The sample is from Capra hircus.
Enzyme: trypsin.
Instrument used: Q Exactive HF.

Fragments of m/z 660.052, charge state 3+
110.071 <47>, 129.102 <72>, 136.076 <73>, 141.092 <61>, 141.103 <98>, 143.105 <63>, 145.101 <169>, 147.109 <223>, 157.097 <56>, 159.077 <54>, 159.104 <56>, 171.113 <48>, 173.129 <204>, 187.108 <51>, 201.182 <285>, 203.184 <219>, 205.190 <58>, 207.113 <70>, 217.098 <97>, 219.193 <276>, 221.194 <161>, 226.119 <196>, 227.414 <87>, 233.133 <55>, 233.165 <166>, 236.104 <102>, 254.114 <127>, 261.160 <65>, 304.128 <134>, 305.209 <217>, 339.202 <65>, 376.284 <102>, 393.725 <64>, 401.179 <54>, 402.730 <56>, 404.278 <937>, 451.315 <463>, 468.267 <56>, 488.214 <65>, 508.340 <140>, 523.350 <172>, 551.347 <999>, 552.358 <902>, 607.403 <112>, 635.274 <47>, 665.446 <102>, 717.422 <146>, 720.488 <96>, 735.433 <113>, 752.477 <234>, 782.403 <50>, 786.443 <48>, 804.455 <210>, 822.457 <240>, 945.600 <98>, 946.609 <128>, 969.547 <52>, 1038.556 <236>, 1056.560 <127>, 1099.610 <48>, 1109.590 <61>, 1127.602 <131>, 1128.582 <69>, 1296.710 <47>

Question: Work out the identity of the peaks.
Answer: y1 +K[+304.2054] = 451.315, y2 +T = 552.358, y3 +I = 665.446, y4 +S = 752.477, b1 +[+304.2054]-V = 404.278, b2 +F = 551.347, b4 +PS = 735.433, b5 +S = 822.457, b7 +FS = 1056.560, b8 +A = 1127.602, b4-H2O = 717.422, b5-H2O = 804.455, b7-H2O = 1038.556, b8-H2O = 1109.590, a1 = 376.284, a2 = 523.350, int SA = 159.077, int AV = 171.113, int VS = 187.108, whole tag = 305.209

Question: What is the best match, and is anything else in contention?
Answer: [+304.2054]-VFPSSFSAVSITK[+304.2054]
Certainty: 0.99
Close rivals: -

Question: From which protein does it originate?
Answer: AIG1-type G domain-containing protein (LOC102170866, A0A452EH55), residues 47 to 59; it is shared, with other genes numbering 1.

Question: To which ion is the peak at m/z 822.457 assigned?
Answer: The m/z 822.457 peak is b5, meaning the first 5 residues (VFPSS), charge 1+.

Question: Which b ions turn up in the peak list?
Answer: b1, b2, b4, b5, b7 and b8.

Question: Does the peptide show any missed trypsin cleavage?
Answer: Missed cleavages: none.